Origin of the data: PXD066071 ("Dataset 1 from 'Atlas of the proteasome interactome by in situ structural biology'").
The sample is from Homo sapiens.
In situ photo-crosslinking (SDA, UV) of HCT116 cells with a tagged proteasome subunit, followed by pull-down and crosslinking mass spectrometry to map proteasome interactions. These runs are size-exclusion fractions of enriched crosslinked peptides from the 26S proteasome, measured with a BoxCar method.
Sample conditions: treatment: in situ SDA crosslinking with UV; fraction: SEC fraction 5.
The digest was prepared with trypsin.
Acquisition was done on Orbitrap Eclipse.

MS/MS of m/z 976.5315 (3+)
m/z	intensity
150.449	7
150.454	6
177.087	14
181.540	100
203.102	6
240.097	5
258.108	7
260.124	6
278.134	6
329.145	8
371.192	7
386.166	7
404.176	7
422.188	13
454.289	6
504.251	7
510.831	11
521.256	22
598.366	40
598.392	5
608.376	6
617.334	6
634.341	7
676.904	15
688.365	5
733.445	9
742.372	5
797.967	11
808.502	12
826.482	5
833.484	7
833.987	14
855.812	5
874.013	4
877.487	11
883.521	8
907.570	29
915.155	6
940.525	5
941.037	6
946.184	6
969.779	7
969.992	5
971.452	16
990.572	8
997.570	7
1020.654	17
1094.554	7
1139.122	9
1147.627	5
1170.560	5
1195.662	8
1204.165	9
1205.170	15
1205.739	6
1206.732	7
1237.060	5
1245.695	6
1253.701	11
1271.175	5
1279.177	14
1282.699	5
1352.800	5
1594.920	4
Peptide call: RIQSIPLVIGQFLEAVDQNTAIVGSTTG
ID confidence: 99%
Modified residues: none
Share of listed intensity explained: 51%
Bonds covered: 15 of 27
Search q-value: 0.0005
Species: Homo sapiens
Peptide ends: one end was not made by the enzyme
Order not shown by the fragments: R1-I5, P6-L7, G10-Q11, V16-D17, Q18-A21, G24-S25, T27-G28
Matched peaks: y2 at 177.087; y3 at 278.134; y5 at 422.188; y6 at 521.256; y7 at 634.341; b5 at 598.366; b7 at 808.502; b8 at 907.570; b8++ at 454.289; b9 at 1020.654; b9++ at 510.831; b11 at 1205.739; b12 at 1352.800; b12++ at 676.904; b13++ at 733.445; b14 at 1594.920; b14++ at 797.967; b15++ at 833.484; b17++ at 940.525; b21++ at 1147.627; b22++ at 1204.165; b23++ at 1253.701; y3-H2O at 260.124; y5-H2O at 404.176; b16-H2O++ at 874.013; b21-NH3++ at 1139.122; b22-NH3++ at 1195.662; int(TT) at 203.102; int(PLVIGQ) at 608.376; b15++ M+1 at 833.987; b11 M+1 at 1206.732